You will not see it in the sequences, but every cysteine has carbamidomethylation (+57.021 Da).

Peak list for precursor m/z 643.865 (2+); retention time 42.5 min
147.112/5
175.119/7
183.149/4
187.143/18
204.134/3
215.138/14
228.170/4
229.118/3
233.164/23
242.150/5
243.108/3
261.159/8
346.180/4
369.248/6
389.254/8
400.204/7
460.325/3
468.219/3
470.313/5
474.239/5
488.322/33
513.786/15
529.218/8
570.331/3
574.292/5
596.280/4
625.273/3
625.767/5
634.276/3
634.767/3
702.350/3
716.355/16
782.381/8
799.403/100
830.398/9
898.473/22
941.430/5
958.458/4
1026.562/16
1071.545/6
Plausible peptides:
1. FIKVPQNQQGK - very high
PTMs: none | Molecular formula: C58H95N17O16 | Calculated mass: 1285.7143 Da | Intensity explained: 69% | Backbone bonds with an ion: 8 of 10 | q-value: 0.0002
Peak assignments: 147.112 -> y1+, 204.134 -> y2+, 228.170 -> int(KV), 233.164 -> a2+, 243.108 -> int(QN), 261.159 -> b2+, 389.254 -> b3+, 400.204 -> y7++, 460.325 -> a4+, 468.219 -> int(PQNQ), 470.313 -> b4-H2O+, 488.322 -> b4+, 513.786 -> y9++, 570.331 -> y10++, 574.292 -> y5+, 596.280 -> int(PQNQQ), 702.350 -> y6+, 782.381 -> y7-NH3+, 799.403 -> y7+, 898.473 -> y8+, 1026.562 -> y9+

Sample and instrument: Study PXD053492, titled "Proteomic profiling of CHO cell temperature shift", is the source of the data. In terms of species, the sample is from Cricetulus griseus. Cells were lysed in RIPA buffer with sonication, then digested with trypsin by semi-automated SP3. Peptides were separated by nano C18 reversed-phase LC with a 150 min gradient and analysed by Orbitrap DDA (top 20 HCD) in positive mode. Sample conditions: strain: CHO-K1 (monoclonal antibody producing); material: cells; medium: SFM-II; treatment: temperature shift to 31 °C. Protease: trypsin. Mass spectrometer: Orbitrap Eclipse. Fragmentation method: HCD.